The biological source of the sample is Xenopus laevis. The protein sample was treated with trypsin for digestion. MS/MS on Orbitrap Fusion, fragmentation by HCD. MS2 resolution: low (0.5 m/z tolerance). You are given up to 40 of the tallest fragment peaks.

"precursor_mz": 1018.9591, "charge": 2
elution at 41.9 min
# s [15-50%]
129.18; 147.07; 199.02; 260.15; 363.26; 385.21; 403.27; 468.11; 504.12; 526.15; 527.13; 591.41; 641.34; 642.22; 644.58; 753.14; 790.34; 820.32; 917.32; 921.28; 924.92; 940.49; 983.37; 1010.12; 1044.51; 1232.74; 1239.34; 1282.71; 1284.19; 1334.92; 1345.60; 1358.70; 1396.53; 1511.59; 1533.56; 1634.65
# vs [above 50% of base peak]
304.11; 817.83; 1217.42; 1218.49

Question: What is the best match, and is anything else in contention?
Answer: TSDVTSTKGNEFEDYCLK [0.99]

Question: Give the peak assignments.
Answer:
129.18  y1-H2O
147.07  y1
260.15  y2
304.11  b3
363.26  y3
385.21  b4-H2O
403.27  b4
504.12  b5
526.15  y4
591.41  b6
641.34  y5
642.22  y5 13C
753.14  y6-NH3
817.83  y14(2+)
820.32  b8
917.32  y7
924.92  y16(2+)
1010.12  precursor-H2O(2+)
1217.42  y10
1345.60  y11
1396.53  b13
1511.59  b14
1533.56  y13
1634.65  y14